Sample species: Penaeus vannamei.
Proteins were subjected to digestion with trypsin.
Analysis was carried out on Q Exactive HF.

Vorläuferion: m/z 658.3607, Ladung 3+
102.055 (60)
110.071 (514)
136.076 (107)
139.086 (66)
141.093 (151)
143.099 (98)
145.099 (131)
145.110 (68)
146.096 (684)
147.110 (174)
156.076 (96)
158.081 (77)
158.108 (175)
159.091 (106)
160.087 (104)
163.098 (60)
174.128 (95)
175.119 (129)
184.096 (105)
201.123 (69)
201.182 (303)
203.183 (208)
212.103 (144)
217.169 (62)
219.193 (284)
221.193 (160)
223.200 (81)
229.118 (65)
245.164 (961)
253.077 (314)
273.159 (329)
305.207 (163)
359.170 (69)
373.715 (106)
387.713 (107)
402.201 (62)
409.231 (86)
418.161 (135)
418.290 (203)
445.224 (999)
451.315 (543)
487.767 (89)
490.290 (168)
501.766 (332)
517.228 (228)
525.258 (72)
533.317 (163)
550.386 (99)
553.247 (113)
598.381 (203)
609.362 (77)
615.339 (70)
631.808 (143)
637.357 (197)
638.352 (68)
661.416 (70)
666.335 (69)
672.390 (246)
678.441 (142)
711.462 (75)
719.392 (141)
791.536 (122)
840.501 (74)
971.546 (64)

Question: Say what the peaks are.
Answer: [(445.224, "b5 2+"), (451.315, "y1"), (110.071, "immonium H"), (501.766, "b6 2+"), (598.381, "y2"), (637.357, "b3"), (490.290, "b2"), (631.808, "b8 2+"), (387.713, "b4 2+"), (609.362, "a3"), (711.462, "y3"), (840.501, "y4"), (971.546, "y5"), (102.055, "immonium E")]

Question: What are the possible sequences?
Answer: [iTRAQ8plex]-GQFHDLMELFK[iTRAQ8plex]
Match probability: 99%

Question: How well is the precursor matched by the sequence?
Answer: The error is -5.0 ppm, given a calculated m/z of 658.3640.

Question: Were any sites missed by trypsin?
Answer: None present.